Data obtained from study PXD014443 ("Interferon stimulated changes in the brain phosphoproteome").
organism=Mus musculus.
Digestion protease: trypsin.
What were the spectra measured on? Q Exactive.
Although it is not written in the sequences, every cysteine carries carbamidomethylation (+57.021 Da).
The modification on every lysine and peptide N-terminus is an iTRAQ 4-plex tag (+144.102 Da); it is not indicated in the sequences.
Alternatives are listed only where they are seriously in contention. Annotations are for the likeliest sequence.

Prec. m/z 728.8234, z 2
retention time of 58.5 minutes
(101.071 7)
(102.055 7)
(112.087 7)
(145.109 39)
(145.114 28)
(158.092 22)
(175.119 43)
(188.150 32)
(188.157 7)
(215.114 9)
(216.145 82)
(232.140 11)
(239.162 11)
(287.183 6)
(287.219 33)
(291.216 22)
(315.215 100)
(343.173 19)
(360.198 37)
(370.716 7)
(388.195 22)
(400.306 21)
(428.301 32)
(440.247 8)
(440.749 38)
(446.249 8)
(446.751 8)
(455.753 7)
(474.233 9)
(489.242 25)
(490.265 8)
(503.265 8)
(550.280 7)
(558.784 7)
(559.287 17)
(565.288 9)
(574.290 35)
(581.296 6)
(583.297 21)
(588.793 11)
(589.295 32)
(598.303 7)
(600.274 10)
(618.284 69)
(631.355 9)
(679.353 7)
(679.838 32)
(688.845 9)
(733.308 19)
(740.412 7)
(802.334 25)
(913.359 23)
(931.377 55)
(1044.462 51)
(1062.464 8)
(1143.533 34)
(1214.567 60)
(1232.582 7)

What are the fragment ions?
175.119 y(1); 232.140 y(2); 360.198 y(3); 489.242 y(4); 618.284 y(5); 733.308 y(6); 216.145 b(1); 315.215 b(2); 428.301 b(3); 158.092 y(1)-NH3; 215.114 y(2)-NH3; 343.173 y(3)-NH3; 600.274 y(5)-H2O; 802.334 y(7)-H3PO4; 931.377 y(8)-H3PO4; 1044.462 y(9)-H3PO4; 1143.533 y(10)-H3PO4; 188.150 a(1); 287.219 a(2); 400.306 a(3); 679.838 parent-H3PO4^2; 101.071 Imm-Q; 102.055 Imm-E; 112.087 Imm-R-NH3; 145.109 intact tag

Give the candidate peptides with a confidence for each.
1) AVIES(ph)DEEQGR, very strong

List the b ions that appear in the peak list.
b1, b2 and b3.

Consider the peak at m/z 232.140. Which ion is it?
The ion y(2) gives the peak at m/z 232.140; it corresponds to the last 2 residues (GR), charge 1+.

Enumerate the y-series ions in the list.
y1, y2, y3, y4, y5 and y6.